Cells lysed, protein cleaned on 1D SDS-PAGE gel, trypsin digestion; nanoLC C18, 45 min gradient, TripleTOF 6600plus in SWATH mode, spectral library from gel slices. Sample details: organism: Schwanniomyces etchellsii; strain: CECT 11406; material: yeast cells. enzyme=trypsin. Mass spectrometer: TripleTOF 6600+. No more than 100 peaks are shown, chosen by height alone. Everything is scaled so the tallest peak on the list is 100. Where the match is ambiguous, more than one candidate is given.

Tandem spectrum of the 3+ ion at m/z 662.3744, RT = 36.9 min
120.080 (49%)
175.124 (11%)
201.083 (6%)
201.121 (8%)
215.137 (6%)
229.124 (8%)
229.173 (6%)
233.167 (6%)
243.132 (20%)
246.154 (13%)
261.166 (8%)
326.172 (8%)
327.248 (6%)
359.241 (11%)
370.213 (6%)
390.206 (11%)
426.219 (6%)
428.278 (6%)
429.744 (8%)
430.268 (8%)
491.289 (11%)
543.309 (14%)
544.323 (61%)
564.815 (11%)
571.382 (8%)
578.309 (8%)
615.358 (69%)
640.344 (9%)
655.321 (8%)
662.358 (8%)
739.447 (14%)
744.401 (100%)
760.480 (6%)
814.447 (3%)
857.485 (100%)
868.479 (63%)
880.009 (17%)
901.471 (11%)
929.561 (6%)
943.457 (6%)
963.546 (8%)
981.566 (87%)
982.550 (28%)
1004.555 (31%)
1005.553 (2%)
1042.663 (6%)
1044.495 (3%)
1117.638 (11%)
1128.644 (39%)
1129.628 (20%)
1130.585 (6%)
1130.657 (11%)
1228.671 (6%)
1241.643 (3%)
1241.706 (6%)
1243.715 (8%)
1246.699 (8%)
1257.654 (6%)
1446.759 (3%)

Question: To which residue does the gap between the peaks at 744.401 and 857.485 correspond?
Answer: The two peaks differ by 113.084; this matches leucine or isoleucine (L/I), residue mass 113.084.

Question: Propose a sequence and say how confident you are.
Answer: KVVTDPVELFLEANALAR
Conf.: 99%

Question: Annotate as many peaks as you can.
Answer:
120.080 immonium F
246.154 y2
326.172 internal-PVE
359.241 y3
390.206 internal-ELF
428.278 b4
491.289 b9(2+)
543.309 b5
544.323 y5
564.815 b10(2+)
615.358 y6
739.447 b7
744.401 y7
857.485 y8
868.479 b8
963.546 b9-18
981.566 b9
1004.555 y9
1005.553 y9+i
1117.638 y10
1128.644 b10
1228.671 y11-18
1241.706 b11
1246.699 y11

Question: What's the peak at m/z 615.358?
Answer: m/z 615.358 is due to y6, that is, the last 6 residues (ANALAR), charge 1+.

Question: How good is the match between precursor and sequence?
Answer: Calculated m/z 662.3737 implies an error of +1.0 ppm.

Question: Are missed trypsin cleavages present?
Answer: 1: after K1.